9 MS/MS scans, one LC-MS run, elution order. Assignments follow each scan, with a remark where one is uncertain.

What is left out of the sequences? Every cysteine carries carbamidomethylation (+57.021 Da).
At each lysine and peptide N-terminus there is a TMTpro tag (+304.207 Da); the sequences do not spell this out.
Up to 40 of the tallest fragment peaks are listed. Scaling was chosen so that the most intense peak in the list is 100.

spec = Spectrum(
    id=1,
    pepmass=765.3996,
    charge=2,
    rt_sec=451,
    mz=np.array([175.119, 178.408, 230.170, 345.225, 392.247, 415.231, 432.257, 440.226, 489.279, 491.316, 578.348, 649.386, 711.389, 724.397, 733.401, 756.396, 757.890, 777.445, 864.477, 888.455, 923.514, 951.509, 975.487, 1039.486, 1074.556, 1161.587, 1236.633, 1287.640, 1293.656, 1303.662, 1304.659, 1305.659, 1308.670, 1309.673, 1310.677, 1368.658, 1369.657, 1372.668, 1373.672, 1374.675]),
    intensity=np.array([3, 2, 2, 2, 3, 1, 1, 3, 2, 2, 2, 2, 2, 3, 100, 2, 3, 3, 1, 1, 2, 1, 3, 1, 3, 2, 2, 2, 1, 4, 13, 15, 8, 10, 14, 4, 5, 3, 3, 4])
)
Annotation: 175.12 y1 | 345.23 y3 | 432.26 y4 | 1039.49 y10 | 392.25 b1 | 491.32 b2 | 578.35 b3 | 649.39 b4 | 777.45 b5 | 864.48 b6 | 951.51 b7 | 415.23 y4-NH3 | 888.46 y9-CH4SO | 975.49 y10-CH4SO | 1074.56 y11-CH4SO | 923.51 a7 | 733.40 p-CH4SO++ | 756.40 p-H2O++
Peptide candidates: {"SVSAQSSM[+15.9949]SGIR": "90%"}
Share of listed intensity explained: 55%; Protein match: Diphosphoinositol polyphosphate phosphohydrolase 1 (NUDT3, O95989); Taxon: Homo sapiens; Cleavage: one end was not made by the enzyme

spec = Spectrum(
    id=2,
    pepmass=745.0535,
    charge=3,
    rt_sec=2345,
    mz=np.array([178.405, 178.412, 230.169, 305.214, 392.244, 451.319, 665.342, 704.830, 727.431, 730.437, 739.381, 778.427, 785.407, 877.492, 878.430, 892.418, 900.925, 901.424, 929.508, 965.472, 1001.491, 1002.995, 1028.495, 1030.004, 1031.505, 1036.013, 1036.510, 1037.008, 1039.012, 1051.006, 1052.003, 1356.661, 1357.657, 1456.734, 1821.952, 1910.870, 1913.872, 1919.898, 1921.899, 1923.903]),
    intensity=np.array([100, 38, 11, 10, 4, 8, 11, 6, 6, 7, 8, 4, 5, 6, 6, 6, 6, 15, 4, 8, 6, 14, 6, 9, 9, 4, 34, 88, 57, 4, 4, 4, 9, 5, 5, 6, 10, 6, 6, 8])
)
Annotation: 451.32 y1 | 1356.66 y8 | 392.24 b1 | 665.34 b4 | 778.43 b5 | 877.49 b6 | 739.38 p-NH3+++ | 305.21 cleaved tag
Peptide candidates: {"SSGEIVYCGQVFEK + a sodium ion in place of a proton (+21.982 Da) (site open)": "40%", "other": "60%"}

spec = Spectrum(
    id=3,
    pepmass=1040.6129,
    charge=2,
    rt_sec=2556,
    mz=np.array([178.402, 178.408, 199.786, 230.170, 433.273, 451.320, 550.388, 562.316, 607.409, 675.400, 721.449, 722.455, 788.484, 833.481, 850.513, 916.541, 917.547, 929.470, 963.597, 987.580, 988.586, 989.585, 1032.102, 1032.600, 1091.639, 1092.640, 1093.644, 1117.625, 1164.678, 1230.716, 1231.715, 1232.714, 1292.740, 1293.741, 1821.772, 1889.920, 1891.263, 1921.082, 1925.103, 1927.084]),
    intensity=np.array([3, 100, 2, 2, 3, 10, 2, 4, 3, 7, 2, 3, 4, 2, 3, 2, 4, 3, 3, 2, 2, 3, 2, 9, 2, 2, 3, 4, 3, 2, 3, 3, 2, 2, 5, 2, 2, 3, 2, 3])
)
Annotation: 451.32 y1 | 550.39 y2 | 607.41 y3 | 721.45 y4 | 1091.64 y7 | 433.27 b1 | 562.32 b2 | 675.40 b3 | 788.48 b4 | 916.54 b5 | 987.58 b6 | 722.46 y4 M+1 | 917.55 b5 M+1 | 988.59 b6 M+1 | 989.59 b6 M+2 | 1092.64 y7 M+1 | 1093.64 y7 M+2
Peptide candidates: {"QELIQAEIQNGVK with an M+2 precursor": "99%"}
Share of listed intensity explained: 26%; Protein match: Aminoacyl tRNA synthase complex-interacting multifunctional protein 1 (AIMP1, Q12904); Taxon: Homo sapiens

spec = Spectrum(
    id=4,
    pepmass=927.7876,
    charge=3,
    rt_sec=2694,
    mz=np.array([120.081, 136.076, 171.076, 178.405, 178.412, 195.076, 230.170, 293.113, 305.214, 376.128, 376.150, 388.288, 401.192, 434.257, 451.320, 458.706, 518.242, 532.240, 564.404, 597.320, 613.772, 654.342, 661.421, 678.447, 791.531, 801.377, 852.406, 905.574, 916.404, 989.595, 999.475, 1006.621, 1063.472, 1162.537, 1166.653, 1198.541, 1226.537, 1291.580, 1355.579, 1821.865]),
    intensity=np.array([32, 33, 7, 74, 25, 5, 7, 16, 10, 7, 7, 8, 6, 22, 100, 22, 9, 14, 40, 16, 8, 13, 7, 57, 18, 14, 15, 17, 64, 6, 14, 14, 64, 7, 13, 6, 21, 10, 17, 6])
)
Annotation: 451.32 y1 | 564.40 y2 | 678.45 y3 | 791.53 y4 | 905.57 y5 | 1006.62 y6 | 1166.65 y7 | 434.26 b1 | 597.32 b2 | 654.34 b3 | 801.38 b4 | 916.40 b5 | 1063.47 b6 | 1226.54 b7 | 1355.58 b8 | 661.42 y3-NH3 | 989.60 y6-NH3 | 852.41 b5-CH4SO | 999.48 b6-CH4SO | 1162.54 b7-CH4SO | 1291.58 b8-CH4SO | 1198.54 a7 | 293.11 int(YE) | 376.13 int(CTN) | 120.08 F immonium | 136.08 Y immonium | 305.21 cleaved tag
Peptide candidates: {"EYGM[+15.9949]DFYETSACTNLNIK with an M+1 precursor": "99%"}
Share of listed intensity explained: 77%; Protein match: Ras-related protein Rab-15 (RAB15, P59190); Taxon: Homo sapiens

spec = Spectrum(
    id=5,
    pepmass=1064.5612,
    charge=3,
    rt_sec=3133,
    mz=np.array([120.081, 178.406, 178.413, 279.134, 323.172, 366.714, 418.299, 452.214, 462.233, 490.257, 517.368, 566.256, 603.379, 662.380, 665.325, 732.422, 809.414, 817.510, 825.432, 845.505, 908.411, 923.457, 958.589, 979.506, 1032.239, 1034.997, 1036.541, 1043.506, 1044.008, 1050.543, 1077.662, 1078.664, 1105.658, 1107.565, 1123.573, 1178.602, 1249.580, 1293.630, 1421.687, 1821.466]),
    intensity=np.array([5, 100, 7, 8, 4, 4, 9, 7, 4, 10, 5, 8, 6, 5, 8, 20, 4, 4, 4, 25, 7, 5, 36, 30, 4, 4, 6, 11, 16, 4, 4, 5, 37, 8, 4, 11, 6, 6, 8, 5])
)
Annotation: 825.43 y7 | 979.51 y9 | 490.26 y9++ | 1050.54 y10 | 1107.57 y11 | 1178.60 y12 | 1293.63 y13 | 1421.69 y14 | 1043.51 y20++ | 418.30 b1 | 603.38 b3 | 732.42 b4 | 845.51 b5 | 958.59 b6 | 1105.66 b7 | 1035.00 y20-NH3++ | 817.51 a5 | 1077.66 a7 | 323.17 int(PPQ) | 452.21 int(PPQE) | 566.26 int(PPQEN) | 665.33 int(PPQENV) | 120.08 F immonium | 1044.01 y20++ M+1 | 1078.66 a7 M+1
Peptide candidates: {"IGQELLFPPQENVQDAGAPGGHTQNLR with an M+1 precursor": "98%"}
Share of listed intensity explained: 62%; Protein match: Protein PRRC2B (PRRC2B, Q5JSZ5); Taxon: Homo sapiens

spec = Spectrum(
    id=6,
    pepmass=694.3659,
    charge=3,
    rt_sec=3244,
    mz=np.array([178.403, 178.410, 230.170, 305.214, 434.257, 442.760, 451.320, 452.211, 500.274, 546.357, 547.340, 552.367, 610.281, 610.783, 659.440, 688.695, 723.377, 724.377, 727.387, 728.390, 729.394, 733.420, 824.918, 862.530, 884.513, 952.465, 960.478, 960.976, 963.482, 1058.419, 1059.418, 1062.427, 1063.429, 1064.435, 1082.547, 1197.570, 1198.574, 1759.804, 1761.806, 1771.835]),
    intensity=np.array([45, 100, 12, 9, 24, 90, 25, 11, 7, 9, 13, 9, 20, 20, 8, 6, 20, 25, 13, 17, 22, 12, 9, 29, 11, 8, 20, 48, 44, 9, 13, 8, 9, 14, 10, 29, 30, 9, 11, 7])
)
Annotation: no ion series assigned
Peptide candidates: no confident match

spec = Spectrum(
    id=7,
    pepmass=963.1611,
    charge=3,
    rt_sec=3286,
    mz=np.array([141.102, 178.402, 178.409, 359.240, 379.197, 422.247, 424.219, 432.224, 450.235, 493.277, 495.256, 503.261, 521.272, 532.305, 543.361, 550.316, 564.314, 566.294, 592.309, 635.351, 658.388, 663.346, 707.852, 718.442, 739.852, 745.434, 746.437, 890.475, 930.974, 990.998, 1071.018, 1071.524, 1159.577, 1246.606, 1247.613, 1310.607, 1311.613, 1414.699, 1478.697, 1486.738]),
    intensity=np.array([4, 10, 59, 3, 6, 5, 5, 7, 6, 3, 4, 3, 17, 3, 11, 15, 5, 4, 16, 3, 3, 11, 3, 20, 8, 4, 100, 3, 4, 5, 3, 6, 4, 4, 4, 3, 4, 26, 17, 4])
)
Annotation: 359.24 y3 | 543.36 y5 | 658.39 y6 | 890.48 y8 | 1310.61 y12 | 1478.70 y14 | 739.85 y14++ | 1071.02 y22++ | 550.32 b3 | 746.44 b5 | 1159.58 y11-CH4SO | 1246.61 y12-CH4SO | 1414.70 y14-CH4SO | 707.85 y14-CH4SO++ | 532.31 b3-H2O | 718.44 a5 | 379.20 int(PPPS) | 424.22 int(PPSAA) | 450.24 int(PPPSA) | 495.26 int(PPSAAA) | 521.27 int(PPPSAA) | 1071.52 y22++ M+1 | 1247.61 y12-CH4SO M+1 | 1311.61 y12 M+1
Peptide candidates: {"SGTPVPPPSAAAAPASGEM[+15.9949]TMDALLAR with an M+1 precursor": "85%", "other": "15%"}
Share of listed intensity explained: 65%; Protein match: Ankyrin repeat and LEM domain-containing protein 2 (ANKLE2, Q86XL3); Taxon: Homo sapiens

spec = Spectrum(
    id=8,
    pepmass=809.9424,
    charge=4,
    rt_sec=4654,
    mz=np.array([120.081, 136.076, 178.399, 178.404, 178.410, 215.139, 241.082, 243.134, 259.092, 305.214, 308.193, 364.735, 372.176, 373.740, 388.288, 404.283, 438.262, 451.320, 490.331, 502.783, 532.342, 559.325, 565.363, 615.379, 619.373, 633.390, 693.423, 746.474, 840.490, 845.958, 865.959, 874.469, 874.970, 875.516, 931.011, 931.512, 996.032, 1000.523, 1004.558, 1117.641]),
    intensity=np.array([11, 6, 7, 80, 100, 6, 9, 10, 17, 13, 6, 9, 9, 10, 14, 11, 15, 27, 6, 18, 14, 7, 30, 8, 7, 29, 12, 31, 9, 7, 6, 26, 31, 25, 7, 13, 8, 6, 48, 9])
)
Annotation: 451.32 y1 | 565.36 y2 | 693.42 y3 | 840.49 y4 | 1000.52 y5 | 845.96 y8++ | 874.47 y9++ | 931.01 y10++ | 404.28 b1 | 532.34 b2 | 633.39 b3 | 746.47 b4 | 875.52 b5 | 1004.56 b6 | 1117.64 b7 | 865.96 y9-NH3++ | 615.38 b3-H2O | 215.14 int(TL) | 241.08 int(EE-H2O) | 243.13 int(LE) | 259.09 int(EE) | 372.18 int(LEE) | 490.33 int(GK) | 619.37 int(GKE) | 120.08 F immonium | 305.21 cleaved tag | 874.97 y9++ M+1 | 931.51 y10++ M+1
Peptide candidates: {"VQTLEELEELGKEECFQNK with an M+1 precursor": "99%"}
Share of listed intensity explained: 61%; Protein match: U3 small nucleolar RNA-associated protein 14 homolog A (UTP14A, Q9BVJ6); Taxon: Homo sapiens

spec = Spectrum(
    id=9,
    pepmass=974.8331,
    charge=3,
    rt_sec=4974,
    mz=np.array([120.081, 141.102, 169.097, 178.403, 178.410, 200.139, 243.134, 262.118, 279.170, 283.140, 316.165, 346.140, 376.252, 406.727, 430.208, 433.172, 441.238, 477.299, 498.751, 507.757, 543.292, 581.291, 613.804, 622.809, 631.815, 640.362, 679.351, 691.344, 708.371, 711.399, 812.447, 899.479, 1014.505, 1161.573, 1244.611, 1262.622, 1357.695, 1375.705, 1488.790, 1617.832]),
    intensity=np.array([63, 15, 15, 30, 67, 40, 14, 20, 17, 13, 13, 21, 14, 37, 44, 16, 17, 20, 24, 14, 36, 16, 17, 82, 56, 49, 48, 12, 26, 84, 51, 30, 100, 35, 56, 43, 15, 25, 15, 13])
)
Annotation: 279.17 y2 | 708.37 y6 | 376.25 b1 | 477.30 b2 | 640.36 b3 | 711.40 b4 | 812.45 b5 | 899.48 b6 | 1014.51 b7 | 1161.57 b8 | 1262.62 b9 | 1375.71 b10 | 1488.79 b11 | 1617.83 b12 | 691.34 y6-NH3 | 1244.61 b9-H2O | 1357.70 b10-H2O | 141.10 int(PA-CO) | 169.10 int(PA) | 243.13 int(LE) | 262.12 int(FN) | 283.14 int(ANP) | 316.17 int(PAF) | 430.21 int(NPAF) | 543.29 int(PAFNL) | 120.08 F immonium
Peptide candidates: {"ATYATSDFTLLELNNAANPAFNLF": "99%"}
Share of listed intensity explained: 63%; Protein match: Protease 1 (P15636); Taxon: Achromobacter lyticus; Cleavage: one end was not made by the enzyme

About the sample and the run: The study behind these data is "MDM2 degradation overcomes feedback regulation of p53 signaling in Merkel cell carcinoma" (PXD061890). Sample origin: Homo sapiens. The proteins underwent trypsin digestion. Recorded with HCD fragmentation (instrument: Orbitrap Fusion Lumos).